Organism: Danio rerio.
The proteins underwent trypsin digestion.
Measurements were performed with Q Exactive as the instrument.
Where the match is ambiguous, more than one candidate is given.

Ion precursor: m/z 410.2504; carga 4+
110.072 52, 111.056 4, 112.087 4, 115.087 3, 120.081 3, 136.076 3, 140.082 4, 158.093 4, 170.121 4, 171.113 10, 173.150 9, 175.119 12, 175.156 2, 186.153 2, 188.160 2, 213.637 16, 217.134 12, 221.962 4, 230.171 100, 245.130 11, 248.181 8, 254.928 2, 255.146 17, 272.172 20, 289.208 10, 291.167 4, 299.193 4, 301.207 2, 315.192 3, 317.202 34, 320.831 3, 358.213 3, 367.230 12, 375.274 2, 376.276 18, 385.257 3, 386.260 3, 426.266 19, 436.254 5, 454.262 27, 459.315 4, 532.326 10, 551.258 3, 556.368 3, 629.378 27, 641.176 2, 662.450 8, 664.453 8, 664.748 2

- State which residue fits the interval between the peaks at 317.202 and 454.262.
  Between the peaks lies a gap of 137.060, matching histidine (H), for which the residue mass is 137.059.

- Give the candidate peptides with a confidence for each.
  {"[TMT6plex]-SHPTK[TMT6plex]PFIPR": "99%"}

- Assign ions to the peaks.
  y1 at 175.119; y2 at 272.172; y3 at 385.257; y4 at 532.326; y5 at 629.378; y5++ at 315.192; b1 at 317.202; b2 at 454.262; y1-NH3 at 158.093; y2-NH3 at 255.146; b2-H2O at 436.254; a1 at 289.208; a2 at 426.266; internal PF-CO at 217.134; internal PF at 245.130; internal PFI at 358.213; internal TK[TMT6plex] at 459.315; internal PTK[TMT6plex] at 556.368; imm. H at 110.072; imm. R-NH3 at 112.087; imm. F at 120.081; intact tag at 230.171

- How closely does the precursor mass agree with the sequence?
  Theoretical m/z = 410.2527, thus error = -5.7 ppm.